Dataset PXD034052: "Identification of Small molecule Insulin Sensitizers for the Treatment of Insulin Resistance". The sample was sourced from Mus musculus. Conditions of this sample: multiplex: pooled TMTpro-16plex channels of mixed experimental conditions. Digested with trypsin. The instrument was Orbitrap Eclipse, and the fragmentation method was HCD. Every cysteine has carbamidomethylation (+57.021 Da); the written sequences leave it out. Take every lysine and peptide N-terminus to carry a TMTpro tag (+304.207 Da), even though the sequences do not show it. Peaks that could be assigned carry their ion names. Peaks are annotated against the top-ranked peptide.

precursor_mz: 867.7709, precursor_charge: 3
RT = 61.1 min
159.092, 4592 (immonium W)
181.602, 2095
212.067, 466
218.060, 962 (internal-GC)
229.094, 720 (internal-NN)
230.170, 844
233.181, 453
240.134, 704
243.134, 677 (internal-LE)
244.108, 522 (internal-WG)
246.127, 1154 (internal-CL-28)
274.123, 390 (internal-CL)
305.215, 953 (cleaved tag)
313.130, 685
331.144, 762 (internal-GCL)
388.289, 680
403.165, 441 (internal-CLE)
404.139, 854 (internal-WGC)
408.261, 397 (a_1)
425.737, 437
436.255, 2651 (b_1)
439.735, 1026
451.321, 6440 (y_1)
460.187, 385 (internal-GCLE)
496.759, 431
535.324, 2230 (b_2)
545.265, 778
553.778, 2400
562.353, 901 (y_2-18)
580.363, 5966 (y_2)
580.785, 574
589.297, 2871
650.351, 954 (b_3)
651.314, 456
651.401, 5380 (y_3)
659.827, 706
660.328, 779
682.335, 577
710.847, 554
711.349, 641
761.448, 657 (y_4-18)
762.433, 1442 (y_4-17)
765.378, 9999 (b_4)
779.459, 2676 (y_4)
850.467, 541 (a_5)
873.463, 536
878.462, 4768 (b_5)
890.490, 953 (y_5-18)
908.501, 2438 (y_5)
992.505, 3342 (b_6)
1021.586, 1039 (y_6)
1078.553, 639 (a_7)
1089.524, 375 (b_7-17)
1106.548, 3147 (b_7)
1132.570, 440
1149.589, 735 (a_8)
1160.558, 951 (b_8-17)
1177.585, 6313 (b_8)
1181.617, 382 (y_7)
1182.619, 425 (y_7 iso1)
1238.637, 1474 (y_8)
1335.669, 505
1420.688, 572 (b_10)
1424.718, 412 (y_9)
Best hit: MVS(fo)DINNAWGCLEQAEK (probable, 90%)
Modifications: formylation on S3 | Formula: C99[13C]14H179N25[15N]4O36S2 | Calculated mass: 2600.2860 Da | Mass error: +1.9 ppm | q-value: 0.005 | Taxon: Mus musculus | Observed mass: 2600.291 Da | Residues whose order the peaks leave open: none